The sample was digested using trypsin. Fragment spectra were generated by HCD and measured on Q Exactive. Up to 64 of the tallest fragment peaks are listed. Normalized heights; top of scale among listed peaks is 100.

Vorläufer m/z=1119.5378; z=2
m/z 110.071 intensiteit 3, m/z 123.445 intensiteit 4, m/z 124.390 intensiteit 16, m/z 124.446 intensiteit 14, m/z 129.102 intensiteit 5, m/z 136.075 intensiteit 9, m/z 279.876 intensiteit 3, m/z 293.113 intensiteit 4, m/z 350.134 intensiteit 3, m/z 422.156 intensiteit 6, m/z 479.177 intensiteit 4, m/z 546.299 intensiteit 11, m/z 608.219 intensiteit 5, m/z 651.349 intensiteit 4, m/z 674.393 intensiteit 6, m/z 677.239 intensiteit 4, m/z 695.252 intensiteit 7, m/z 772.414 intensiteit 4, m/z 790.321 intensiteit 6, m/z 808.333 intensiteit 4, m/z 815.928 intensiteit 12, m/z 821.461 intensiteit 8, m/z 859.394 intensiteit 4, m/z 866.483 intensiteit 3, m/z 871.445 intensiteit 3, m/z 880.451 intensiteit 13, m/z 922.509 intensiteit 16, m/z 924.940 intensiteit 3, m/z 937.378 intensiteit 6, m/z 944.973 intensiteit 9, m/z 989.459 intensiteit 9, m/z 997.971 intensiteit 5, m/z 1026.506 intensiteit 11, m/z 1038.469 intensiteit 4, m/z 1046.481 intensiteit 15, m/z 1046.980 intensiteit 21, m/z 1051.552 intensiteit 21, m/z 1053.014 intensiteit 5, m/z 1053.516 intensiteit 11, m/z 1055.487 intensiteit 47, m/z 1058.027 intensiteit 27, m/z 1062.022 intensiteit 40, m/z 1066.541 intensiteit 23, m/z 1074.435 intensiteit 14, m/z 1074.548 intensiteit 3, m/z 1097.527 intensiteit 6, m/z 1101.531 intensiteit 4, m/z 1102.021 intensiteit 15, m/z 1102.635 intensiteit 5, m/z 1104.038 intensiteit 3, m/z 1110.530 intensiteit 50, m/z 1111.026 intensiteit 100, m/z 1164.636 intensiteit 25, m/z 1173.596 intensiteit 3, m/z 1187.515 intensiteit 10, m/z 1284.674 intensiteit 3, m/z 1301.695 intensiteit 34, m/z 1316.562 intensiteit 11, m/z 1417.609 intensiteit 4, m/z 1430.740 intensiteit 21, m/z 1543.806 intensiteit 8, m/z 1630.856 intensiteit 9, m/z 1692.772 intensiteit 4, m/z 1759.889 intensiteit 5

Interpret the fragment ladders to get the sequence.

From precursor m/z 1119.5378 and charge 2+, the neutral mass comes to 2237.061 Da.

y ions, from the C-terminus, starting at water plus a proton (19.018):
y 546.299: +527.281 = residues left unassigned
y 674.393: +128.094 = K
y 821.461: +147.068 = F
y 922.509: +101.048 = T
y 1051.552: +129.043 = E
y 1164.636: +113.084 = L/I
y 1301.695: +137.059 = H
y 1430.740: +129.045 = E
y 1630.856: +200.116 = a gap, perhaps L/I + S, or T + V
y 1759.889: +129.033 = E
Beyond the last y ion, up to the whole peptide (MH+): 478.18 = residues left unassigned

The b ions, taken from the N-terminus, build up from a proton (1.007):
b 350.134: +349.127 = a gap, perhaps W + Y
b 479.177: +129.043 = E
b 608.219: +129.042 = E
b 695.252: +87.033 = S
b 808.333: +113.081 = L/I
b 937.378: +129.045 = E
b 1074.435: +137.057 = H
b 1187.515: +113.080 = L/I
b 1316.562: +129.047 = E
b 1417.609: +101.047 = T
b 1692.772: +275.163 = a gap, perhaps F + K
The last b ion falls 527.29 short of MH+ minus water, which corresponds to residues left unassigned

Putting the steps together: [gap 349.127]EESLEHLETFK[gap 527.281]. This is not a full sequence. L = Leu or Ile.

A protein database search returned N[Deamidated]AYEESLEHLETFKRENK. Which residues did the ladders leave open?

- N[Deamidated]AY: calculated 349.127, observed 349.127
- RENK: calculated 527.282, observed 527.281
The whole peptide comes to 2237.060 Da, against 2237.061 measured.

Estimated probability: 99%
Ions assigned: 546.30 y4, 674.39 y5, 821.46 y6, 922.51 y7, 1051.55 y8, 1164.64 y9, 1301.70 y10, 651.35 y10^2+, 1430.74 y11, 772.41 y12^2+, 1630.86 y13, 815.93 y13^2+, 1759.89 y14, 880.45 y14^2+, 944.97 y15^2+, 1026.51 y16^2+, 1062.02 y17^2+, 350.13 b3, 479.18 b4, 608.22 b5, 695.25 b6, 808.33 b7, 937.38 b8, 1074.44 b9, 1187.52 b10, 1316.56 b11, 1417.61 b12, 1692.77 b14, 924.94 b15^2+, 989.46 b16^2+, 1046.48 b17^2+, 129.10 y1-H2O, 1284.67 y10-NH3, 871.45 y14-H2O^2+, 1053.01 y17-H2O^2+, 1053.52 y17-NH3^2+, 677.24 b6-H2O, 790.32 b7-H2O, 1110.53 precursor-H2O^2+, 1111.03 precursor-NH3^2+, 293.11 int(YE), 422.16 int(YEE), 110.07 immonium H, 136.08 immonium Y, 1046.98 b17^2+ iso1